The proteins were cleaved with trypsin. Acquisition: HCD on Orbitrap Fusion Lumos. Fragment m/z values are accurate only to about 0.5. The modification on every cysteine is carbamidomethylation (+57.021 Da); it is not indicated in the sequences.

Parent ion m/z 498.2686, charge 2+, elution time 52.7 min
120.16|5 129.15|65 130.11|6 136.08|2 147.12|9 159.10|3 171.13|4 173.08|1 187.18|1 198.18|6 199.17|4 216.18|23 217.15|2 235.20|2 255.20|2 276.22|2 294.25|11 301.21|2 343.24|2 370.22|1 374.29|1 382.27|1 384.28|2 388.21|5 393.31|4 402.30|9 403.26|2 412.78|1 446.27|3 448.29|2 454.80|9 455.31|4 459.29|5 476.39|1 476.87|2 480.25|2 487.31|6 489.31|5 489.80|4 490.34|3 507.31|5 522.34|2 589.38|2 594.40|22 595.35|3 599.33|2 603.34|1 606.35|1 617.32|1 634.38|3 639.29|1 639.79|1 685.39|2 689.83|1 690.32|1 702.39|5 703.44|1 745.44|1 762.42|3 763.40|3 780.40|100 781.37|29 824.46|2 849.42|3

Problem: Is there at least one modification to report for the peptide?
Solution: No, nothing to report.

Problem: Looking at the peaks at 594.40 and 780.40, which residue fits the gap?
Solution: For a gap of 186.00, the match is tryptophan (W), with residue mass 186.08.

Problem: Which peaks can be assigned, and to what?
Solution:
* 147.12 = y1
* 294.25 = y2
* 393.31 = y3
* 507.31 = y4
* 594.40 = y5
* 780.40 = y6
* 454.80 = y7++
* 216.18 = b2
* 402.30 = b3
* 702.39 = b6
* 849.42 = b7
* 129.15 = y1-H2O
* 762.42 = y6-H2O
* 198.18 = b2-H2O
* 685.39 = b6-NH3
* 120.16 = immonium F
* 159.10 = immonium W
* 403.26 = b3 isotope
* 595.35 = y5 isotope
* 703.44 = b6 isotope
* 781.37 = y6 isotope

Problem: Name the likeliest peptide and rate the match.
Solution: SKWSNVFK
Confidence: 0.99
Competing matches: n/a

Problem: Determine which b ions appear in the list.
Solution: b2, b3, b6 and b7.

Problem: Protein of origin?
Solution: LINE-1 type transposase domain-containing protein 1 (L1TD1, Q5T7N2), residues 805 to 812.